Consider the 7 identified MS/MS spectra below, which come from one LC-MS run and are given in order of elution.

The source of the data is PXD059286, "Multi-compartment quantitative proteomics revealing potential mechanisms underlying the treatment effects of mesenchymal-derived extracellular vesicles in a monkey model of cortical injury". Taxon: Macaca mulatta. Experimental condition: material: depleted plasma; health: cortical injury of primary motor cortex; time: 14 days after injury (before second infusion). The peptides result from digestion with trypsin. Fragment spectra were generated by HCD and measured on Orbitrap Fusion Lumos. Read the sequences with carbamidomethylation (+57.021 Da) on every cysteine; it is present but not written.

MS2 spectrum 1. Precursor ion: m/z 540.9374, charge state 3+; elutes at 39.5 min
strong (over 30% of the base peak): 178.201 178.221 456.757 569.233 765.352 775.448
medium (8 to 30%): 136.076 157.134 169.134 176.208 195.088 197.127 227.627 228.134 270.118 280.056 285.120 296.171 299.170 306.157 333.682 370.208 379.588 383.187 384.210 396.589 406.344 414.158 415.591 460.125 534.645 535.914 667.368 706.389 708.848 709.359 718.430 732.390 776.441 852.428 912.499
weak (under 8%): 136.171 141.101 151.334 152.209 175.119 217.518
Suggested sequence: VQAAVGASTAPVPSDNH (confidence 0.90)
Modified residues: none
Marked peaks: 228.134 = b2 | 270.118 = y2 | 285.120 = y5^2 | 299.170 = b3 | 370.208 = b4 | 383.187 = y7^2 | 569.233 = y5 | 765.352 = y7

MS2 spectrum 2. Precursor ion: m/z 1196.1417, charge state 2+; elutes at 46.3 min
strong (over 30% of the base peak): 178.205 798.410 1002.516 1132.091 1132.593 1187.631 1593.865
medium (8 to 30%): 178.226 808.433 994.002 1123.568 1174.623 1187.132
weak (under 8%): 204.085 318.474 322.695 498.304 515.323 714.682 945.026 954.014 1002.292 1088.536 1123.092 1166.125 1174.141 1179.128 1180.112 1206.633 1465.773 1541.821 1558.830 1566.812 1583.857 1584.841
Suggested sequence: VLRENADSLQTSLRPHADQLK (confidence 0.90)
Modified residues: none
Marked peaks: 498.304 = b4 | 798.410 = b7 | 808.433 = y7 | 994.002 = b18-NH3^2 | 1002.516 = b18^2 | 1123.092 = b20^2 | 1187.132 = prec-H2O^2 | 1187.631 = prec-NH3^2 | 1566.812 = b14-NH3 | 1583.857 = b14 | 1593.865 = y14

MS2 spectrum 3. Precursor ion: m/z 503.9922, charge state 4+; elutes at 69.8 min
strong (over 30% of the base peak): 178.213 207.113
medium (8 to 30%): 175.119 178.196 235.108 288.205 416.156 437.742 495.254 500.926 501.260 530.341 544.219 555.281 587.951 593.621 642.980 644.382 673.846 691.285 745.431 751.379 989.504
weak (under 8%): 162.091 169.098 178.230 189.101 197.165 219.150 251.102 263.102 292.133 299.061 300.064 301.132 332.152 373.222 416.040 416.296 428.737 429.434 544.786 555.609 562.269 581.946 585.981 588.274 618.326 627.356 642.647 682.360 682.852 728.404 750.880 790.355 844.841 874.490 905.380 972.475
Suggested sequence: SFDYHQFVDETNNKIR (confidence 0.99)
Modified residues: none
Marked peaks: 175.119 = y1 | 207.113 = a2 | 235.108 = b2 | 263.102 = FD internal | 288.205 = y2 | 301.132 = YH internal | 373.222 = y6^2 | 416.156 = DYH internal | 416.296 = y3 | 428.737 = y7-H2O^2 | 437.742 = y7^2 | 495.254 = y8^2 | 500.926 = y12^3 | 501.260 = y12^3+i | 530.341 = y4 | 544.219 = DYHQ internal | 544.786 = y9^2 | 555.281 = y13^3 | 593.621 = y14^3 | 618.326 = y10^2 | 627.356 = y5-NH3 | 642.647 = y15^3 | 642.980 = y15^3+i | 644.382 = y5 | 673.846 = y11-NH3^2 | 682.360 = y11^2 | 728.404 = y6-NH3 | 745.431 = y6 | 750.880 = y12^2 | 751.379 = y12^2+i | 874.490 = y7 | 972.475 = y8-NH3 | 989.504 = y8

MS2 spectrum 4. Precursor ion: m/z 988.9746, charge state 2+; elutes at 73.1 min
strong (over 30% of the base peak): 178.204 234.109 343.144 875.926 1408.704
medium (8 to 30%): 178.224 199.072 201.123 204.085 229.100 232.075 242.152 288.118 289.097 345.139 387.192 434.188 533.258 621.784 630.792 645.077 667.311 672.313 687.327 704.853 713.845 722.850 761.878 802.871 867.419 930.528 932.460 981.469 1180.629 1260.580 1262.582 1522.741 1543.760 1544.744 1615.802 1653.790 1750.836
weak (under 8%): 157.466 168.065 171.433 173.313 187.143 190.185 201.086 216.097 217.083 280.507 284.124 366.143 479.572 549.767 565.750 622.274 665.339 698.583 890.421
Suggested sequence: CAGPEAM[+15.9949]KGQTLLAVAESQ (confidence 0.90)
Modified residues: oxidation on M7
Marked peaks: 216.097 = y2-H2O | 217.083 = y2-NH3 | 232.075 = b2 | 234.109 = y2 | 242.152 = AVA internal | 284.124 = GPE internal | 288.118 = AES internal | 289.097 = b3 | 345.139 = y3-H2O | 434.188 = y4 | 533.258 = y5 | 621.784 = b12-H2O^2 | 622.274 = b12-NH3^2 | 630.792 = b12^2 | 687.327 = b13^2 | 713.845 = b14-H2O^2 | 722.850 = b14^2 | 1260.580 = b12 | 1543.760 = b15

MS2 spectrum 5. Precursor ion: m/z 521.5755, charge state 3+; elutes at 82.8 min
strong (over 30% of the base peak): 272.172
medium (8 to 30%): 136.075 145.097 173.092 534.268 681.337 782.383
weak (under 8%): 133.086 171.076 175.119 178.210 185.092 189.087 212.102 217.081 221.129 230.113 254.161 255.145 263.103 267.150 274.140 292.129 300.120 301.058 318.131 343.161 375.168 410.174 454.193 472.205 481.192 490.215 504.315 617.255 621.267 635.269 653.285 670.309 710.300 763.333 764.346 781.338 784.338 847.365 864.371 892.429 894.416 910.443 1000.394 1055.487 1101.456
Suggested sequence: TATSEYQTFFDPR (confidence 0.99)
Modified residues: none
Marked peaks: 136.075 = Y immonium | 145.097 = a2 | 171.076 = TS-H2O internal | 173.092 = b2 | 175.119 = y1 | 189.087 = TS internal | 212.102 = QT-H2O internal | 217.081 = SE internal | 230.113 = QT internal | 254.161 = y2-H2O | 255.145 = y2-NH3 | 263.103 = FD internal | 272.172 = y2 | 274.140 = b3 | 292.129 = YQ internal | 300.120 = TSE-H2O internal | 318.131 = TSE internal | 343.161 = b4-H2O | 410.174 = FFD internal | 472.205 = b5-H2O | 481.192 = TSEY internal | 490.215 = b5 | 534.268 = y4 | 635.269 = b6-H2O | 653.285 = b6 | 681.337 = y5 | 763.333 = b7-H2O | 781.338 = b7 | 782.383 = y6 | 864.371 = b8-H2O | 892.429 = y7-H2O | 910.443 = y7 | 1055.487 = y8-H2O

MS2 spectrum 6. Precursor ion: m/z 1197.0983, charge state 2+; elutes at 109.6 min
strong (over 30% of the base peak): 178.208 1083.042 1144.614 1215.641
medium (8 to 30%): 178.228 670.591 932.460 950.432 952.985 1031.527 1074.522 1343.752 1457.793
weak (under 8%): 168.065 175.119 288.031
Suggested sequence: VEPYGENFNKALVQQMEQLR (confidence 0.90)
Modified residues: none
Marked peaks: 175.119 = y1 | 932.460 = y7 | 952.985 = y16^2 | 1031.527 = y8 | 1074.522 = y18-NH3^2 | 1083.042 = y18^2 | 1144.614 = y9 | 1215.641 = y10 | 1343.752 = y11 | 1457.793 = y12

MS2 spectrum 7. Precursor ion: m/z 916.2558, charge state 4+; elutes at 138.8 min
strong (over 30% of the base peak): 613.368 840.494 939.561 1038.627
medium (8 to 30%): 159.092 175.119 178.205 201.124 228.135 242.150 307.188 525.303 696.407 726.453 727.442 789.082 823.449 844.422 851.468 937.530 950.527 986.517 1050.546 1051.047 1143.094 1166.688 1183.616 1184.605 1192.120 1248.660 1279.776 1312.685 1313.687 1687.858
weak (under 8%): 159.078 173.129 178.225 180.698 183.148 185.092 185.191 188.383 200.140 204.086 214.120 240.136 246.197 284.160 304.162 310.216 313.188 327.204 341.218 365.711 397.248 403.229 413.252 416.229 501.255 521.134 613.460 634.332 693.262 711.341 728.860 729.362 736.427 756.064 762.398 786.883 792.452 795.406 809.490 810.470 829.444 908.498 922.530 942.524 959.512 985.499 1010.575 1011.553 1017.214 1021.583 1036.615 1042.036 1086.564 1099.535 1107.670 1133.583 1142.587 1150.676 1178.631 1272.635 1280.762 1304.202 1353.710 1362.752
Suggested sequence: VTGWGNLKETWTTNVGKVQPSVLQVVNLPIVER (confidence 0.99)
Modified residues: none
Marked peaks: 159.078 = TG internal | 159.092 = W immonium | 173.129 = a2 | 175.119 = y1 | 185.092 = PS internal | 200.140 = NL-CO internal | 201.124 = b2 | 214.120 = NV internal | 228.135 = NL internal | 240.136 = b3-H2O | 242.150 = LQ internal | 284.160 = PSV internal | 304.162 = y2 | 307.188 = y5^2 | 313.188 = VVN internal | 327.204 = QVV internal | 341.218 = VLQ internal | 397.248 = PSVL internal | 403.229 = y3 | 413.252 = GNLK internal | 501.255 = b5 | 525.303 = PSVLQ internal | 613.368 = y5 | 711.341 = b7-NH3 | 726.453 = y6 | 728.860 = b13-H2O^2 | 729.362 = b13-NH3^2 | 840.494 = y7 | 844.422 = b15^2 | 908.498 = b25^3 | 922.530 = y8-NH3 | 939.561 = y8 | 985.499 = b9 | 986.517 = b18^2 | 1017.214 = b28^3 | 1038.627 = y9 | 1042.036 = b19-NH3^2 | 1050.546 = b19^2 | 1051.047 = b19^2+i | 1086.564 = b10 | 1133.583 = b21-H2O^2 | 1142.587 = b21^2 | 1143.094 = b21^2+i | 1166.688 = y10 | 1183.616 = b22-NH3^2 | 1192.120 = b22^2 | 1248.660 = b23^2 | 1272.635 = b11 | 1279.776 = y11 | 1304.202 = b24-NH3^2 | 1312.685 = b24^2 | 1353.710 = b25-NH3^2 | 1687.858 = b15